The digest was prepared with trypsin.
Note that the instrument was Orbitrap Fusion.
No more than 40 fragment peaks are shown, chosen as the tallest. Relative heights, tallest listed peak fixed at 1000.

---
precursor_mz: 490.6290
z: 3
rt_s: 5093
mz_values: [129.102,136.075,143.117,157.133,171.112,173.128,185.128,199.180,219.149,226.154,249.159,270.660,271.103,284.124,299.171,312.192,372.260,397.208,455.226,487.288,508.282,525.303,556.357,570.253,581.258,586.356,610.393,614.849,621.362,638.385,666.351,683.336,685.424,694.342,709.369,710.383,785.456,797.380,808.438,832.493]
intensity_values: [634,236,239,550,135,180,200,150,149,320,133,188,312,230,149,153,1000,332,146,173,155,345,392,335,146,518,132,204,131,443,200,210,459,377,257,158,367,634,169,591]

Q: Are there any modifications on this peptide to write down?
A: Modifications to report: none.

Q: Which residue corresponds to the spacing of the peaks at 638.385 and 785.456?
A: They sit 147.071 apart, and that matches phenylalanine (F) (residue mass 147.068).

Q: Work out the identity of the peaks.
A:
y3 +PKK: 372.260
y4 +D: 487.288
y5 +V: 586.356
y6 +V: 685.424
y7 +F: 832.493
y11²⁺: 614.849
b5: 525.303
b6 +I: 638.385
b7 +F: 785.456
y1-H2O: 129.102
b5-NH3: 508.282
b6-NH3: 621.362
a6: 610.393
PDA internal: 284.124
LPDA internal: 397.208

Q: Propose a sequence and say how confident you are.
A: KLPDAIFVVDPKK (confidence 99%)

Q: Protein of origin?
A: Small ribosomal subunit protein uS2 (rpsB, A0ABV1DGT5, Enterocloster hominis), residues 140 to 152.

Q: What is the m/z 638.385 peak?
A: m/z 638.385 corresponds to b6, i.e. the first 6 residues (KLPDAI), charge 1+.

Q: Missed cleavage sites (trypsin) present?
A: The enzyme failed to cut after K1 and K12, giving a count of 2.

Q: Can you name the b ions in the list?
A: b5, b6 and b7.